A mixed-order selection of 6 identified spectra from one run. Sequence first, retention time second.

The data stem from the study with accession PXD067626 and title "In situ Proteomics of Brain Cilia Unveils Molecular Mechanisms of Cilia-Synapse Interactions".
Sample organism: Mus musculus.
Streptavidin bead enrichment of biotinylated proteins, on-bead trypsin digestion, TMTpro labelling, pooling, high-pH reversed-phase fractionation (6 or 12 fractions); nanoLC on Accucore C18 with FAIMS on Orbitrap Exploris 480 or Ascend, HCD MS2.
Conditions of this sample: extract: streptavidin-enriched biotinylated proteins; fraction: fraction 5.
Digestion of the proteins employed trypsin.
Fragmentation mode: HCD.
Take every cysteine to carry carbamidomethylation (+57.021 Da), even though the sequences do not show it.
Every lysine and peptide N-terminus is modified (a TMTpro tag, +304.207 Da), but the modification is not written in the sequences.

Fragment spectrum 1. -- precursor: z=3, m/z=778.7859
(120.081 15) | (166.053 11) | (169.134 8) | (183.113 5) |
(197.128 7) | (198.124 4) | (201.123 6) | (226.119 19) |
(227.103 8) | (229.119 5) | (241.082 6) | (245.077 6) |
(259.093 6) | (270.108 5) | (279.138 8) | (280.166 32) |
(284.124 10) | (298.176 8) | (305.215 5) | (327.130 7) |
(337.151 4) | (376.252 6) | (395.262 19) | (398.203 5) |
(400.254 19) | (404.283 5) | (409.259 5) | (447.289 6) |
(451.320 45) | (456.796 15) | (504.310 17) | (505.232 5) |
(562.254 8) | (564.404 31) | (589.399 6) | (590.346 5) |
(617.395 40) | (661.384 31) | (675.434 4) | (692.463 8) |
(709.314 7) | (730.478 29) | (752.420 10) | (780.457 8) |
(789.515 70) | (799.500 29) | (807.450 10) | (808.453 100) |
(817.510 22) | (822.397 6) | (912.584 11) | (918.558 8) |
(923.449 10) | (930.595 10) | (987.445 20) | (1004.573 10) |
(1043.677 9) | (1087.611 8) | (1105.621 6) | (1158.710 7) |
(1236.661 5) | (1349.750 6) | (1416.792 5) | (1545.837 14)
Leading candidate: AAGIISLLDEEEPQLK
Match probability: 0.99
Runners-up: none close
Identified fragments:
mz,ion
451.320,y(1)+
564.404,y(2)+
692.463,y(3)+
789.515,y(4)+
395.262,y(4)++
918.558,y(5)+
376.252,b(1)+
447.289,b(2)+
504.310,b(3)+
617.395,b(4)+
730.478,b(5)+
817.510,b(6)+
930.595,b(7)+
1043.677,b(8)+
1158.710,b(9)+
1416.792,b(11)+
1545.837,b(12)+
675.434,y(3)-NH3+
799.500,b(6)-H2O+
912.584,b(7)-H2O+
589.399,a(4)+
183.113,internal IS-H2O
198.124,internal PQ-CO
201.123,internal IS
226.119,internal PQ
227.103,internal EP
229.119,internal LD
241.082,internal EE-H2O
245.077,internal DE
259.093,internal EE
305.215,whole tag
Elution time: 81.6 minutes

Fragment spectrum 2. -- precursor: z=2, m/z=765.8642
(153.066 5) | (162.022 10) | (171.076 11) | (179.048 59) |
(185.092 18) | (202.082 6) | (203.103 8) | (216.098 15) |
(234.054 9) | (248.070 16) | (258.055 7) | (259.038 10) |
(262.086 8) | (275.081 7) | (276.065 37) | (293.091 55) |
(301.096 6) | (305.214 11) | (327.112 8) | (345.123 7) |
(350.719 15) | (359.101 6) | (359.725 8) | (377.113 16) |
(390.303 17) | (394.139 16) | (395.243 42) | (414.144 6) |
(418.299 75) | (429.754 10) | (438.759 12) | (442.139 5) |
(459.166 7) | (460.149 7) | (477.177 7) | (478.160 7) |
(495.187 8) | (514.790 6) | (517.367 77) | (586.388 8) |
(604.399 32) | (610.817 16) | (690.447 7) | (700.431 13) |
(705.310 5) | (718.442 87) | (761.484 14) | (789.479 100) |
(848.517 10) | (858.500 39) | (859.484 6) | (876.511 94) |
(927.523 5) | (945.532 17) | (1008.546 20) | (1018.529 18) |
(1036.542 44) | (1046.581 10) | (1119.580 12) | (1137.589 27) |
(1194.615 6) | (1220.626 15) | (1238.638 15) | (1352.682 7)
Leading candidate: IVSNASCTTNC
Match probability: 0.99
Runners-up: none close
Identified fragments:
mz,ion
179.048,y(1)+
293.091,y(2)+
394.139,y(3)+
495.187,y(4)+
418.299,b(1)+
517.367,b(2)+
604.399,b(3)+
718.442,b(4)+
789.479,b(5)+
876.511,b(6)+
1036.542,b(7)+
1137.589,b(8)+
1238.638,b(9)+
1352.682,b(10)+
275.081,y(2)-H2O+
276.065,y(2)-NH3+
377.113,y(3)-NH3+
477.177,y(4)-H2O+
478.160,y(4)-NH3+
586.388,b(3)-H2O+
700.431,b(4)-H2O+
858.500,b(6)-H2O+
859.484,b(6)-NH3+
1018.529,b(7)-H2O+
1119.580,b(8)-H2O+
1220.626,b(9)-H2O+
390.303,a(1)+
690.447,a(4)+
761.484,a(5)+
848.517,a(6)+
1008.546,a(7)+
185.092,internal TT-H2O
202.082,internal SN
203.103,internal TT
216.098,internal TN
248.070,internal SC
262.086,internal CT
305.214,whole tag
Elution time: 26.3 minutes

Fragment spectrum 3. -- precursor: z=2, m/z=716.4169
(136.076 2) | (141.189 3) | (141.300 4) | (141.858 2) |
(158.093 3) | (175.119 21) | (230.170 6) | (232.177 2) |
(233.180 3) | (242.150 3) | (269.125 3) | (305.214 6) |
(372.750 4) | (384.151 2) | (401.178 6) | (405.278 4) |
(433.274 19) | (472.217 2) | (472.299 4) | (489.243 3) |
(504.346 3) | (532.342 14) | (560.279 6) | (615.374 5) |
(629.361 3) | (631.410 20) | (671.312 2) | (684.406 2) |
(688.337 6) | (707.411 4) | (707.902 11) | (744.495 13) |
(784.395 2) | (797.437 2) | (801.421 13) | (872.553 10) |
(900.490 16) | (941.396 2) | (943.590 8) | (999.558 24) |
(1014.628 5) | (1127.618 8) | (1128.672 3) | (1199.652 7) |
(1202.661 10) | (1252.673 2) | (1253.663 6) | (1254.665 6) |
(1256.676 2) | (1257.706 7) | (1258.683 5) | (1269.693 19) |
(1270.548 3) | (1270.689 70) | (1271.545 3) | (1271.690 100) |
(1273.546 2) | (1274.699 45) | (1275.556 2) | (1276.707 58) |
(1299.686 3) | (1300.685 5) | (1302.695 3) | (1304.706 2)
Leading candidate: QVVLQAANER
Match probability: 0.99
Runners-up: none close
Identified fragments:
mz,ion
175.119,y(1)+
489.243,y(4)+
560.279,y(5)+
688.337,y(6)+
801.421,y(7)+
900.490,y(8)+
999.558,y(9)+
433.274,b(1)+
532.342,b(2)+
631.410,b(3)+
744.495,b(4)+
872.553,b(5)+
943.590,b(6)+
1014.628,b(7)+
1128.672,b(8)+
1257.706,b(9)+
158.093,y(1)-NH3+
401.178,y(3)-NH3+
472.217,y(4)-NH3+
671.312,y(6)-NH3+
784.395,y(7)-NH3+
405.278,a(1)+
504.346,a(2)+
707.411,precursor-H2O++
707.902,precursor-NH3++
305.214,whole tag
Elution time: 31.7 minutes

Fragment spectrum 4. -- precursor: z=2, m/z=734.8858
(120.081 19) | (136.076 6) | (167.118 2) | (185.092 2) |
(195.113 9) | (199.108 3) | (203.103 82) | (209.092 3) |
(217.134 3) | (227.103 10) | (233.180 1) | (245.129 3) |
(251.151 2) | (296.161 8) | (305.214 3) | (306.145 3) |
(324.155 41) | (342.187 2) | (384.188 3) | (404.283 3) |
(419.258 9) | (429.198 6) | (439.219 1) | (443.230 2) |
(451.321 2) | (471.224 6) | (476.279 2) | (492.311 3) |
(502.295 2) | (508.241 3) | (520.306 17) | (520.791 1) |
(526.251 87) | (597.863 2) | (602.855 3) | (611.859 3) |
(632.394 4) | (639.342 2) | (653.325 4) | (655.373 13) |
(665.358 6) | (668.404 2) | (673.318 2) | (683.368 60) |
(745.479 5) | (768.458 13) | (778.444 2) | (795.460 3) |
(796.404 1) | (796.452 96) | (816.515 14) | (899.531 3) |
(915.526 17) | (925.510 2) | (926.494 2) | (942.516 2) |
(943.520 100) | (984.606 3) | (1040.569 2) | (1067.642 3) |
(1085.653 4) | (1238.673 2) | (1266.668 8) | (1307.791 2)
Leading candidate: NTYIFPPEPS
Match probability: 0.99
Runners-up: none close
Identified fragments:
mz,ion
203.103,y(2)+
429.198,y(4)+
526.251,y(5)+
673.318,y(6)+
419.258,b(1)+
520.306,b(2)+
683.368,b(3)+
796.452,b(4)+
943.520,b(5)+
1040.569,b(6)+
1266.668,b(8)+
185.092,y(2)-H2O+
508.241,y(5)-H2O+
502.295,b(2)-H2O+
665.358,b(3)-H2O+
778.444,b(4)-H2O+
925.510,b(5)-H2O+
926.494,b(5)-NH3+
492.311,a(2)+
655.373,a(3)+
768.458,a(4)+
915.526,a(5)+
1238.673,a(8)+
167.118,internal PP-CO
195.113,internal PP
199.108,internal PE-CO
209.092,internal PE-H2O
217.134,internal FP-CO
227.103,internal PE
245.129,internal FP
306.145,internal PPE-H2O
324.155,internal PPE
471.224,internal FPPE
120.081,imm(F)
136.076,imm(Y)
305.214,whole tag
Elution time: 66.3 minutes

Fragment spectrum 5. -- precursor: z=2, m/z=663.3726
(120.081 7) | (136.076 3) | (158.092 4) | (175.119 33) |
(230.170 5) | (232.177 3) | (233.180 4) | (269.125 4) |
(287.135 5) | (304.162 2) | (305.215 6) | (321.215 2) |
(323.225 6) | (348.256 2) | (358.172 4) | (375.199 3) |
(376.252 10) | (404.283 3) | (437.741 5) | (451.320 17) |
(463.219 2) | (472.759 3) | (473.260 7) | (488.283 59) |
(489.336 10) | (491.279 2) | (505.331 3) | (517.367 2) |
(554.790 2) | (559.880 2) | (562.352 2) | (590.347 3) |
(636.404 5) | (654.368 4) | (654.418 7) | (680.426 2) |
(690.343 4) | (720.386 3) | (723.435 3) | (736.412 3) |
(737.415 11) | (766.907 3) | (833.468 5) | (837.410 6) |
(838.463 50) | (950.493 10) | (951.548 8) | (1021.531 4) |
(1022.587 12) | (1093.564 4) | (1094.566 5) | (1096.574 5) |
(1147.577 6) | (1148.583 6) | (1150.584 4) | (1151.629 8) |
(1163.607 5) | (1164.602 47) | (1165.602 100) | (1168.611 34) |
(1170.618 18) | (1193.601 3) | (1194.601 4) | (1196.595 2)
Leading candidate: ALFSDLAER
Match probability: 0.99
Runners-up: none close
Identified fragments:
mz,ion
175.119,y(1)+
304.162,y(2)+
375.199,y(3)+
488.283,y(4)+
690.343,y(6)+
837.410,y(7)+
950.493,y(8)+
376.252,b(1)+
489.336,b(2)+
636.404,b(3)+
723.435,b(4)+
838.463,b(5)+
951.548,b(6)+
1022.587,b(7)+
1151.629,b(8)+
158.092,y(1)-NH3+
287.135,y(2)-NH3+
358.172,y(3)-NH3+
348.256,a(1)+
654.368,precursor-H2O++
463.219,internal LFSD
120.081,imm(F)
305.215,whole tag
Elution time: 65.7 minutes

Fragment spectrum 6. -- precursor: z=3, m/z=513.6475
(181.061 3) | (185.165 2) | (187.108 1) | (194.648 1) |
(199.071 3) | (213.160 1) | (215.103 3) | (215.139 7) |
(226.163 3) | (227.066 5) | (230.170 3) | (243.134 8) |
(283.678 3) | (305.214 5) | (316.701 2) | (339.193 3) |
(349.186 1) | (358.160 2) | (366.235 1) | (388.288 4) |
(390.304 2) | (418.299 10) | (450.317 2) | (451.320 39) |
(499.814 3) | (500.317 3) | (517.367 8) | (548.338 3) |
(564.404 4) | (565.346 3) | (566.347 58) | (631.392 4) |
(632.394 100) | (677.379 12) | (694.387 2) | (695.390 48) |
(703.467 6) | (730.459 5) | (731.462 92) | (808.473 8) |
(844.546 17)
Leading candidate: LVDVLEDK
Match probability: 0.99
Runners-up: none close
Identified fragments:
mz,ion
451.320,y(1)+
226.163,y(1)++
566.347,y(2)+
283.678,y(2)++
695.390,y(3)+
808.473,y(4)+
418.299,b(1)+
517.367,b(2)+
632.394,b(3)+
731.462,b(4)+
844.546,b(5)+
548.338,y(2)-H2O+
677.379,y(3)-H2O+
339.193,y(3)-H2O++
390.304,a(1)+
703.467,a(4)+
185.165,internal VL-CO
187.108,internal VD-CO
213.160,internal VL
215.103,internal VD
215.139,internal LE-CO
243.134,internal LE
358.160,internal LED
305.214,whole tag
Elution time: 73.5 minutes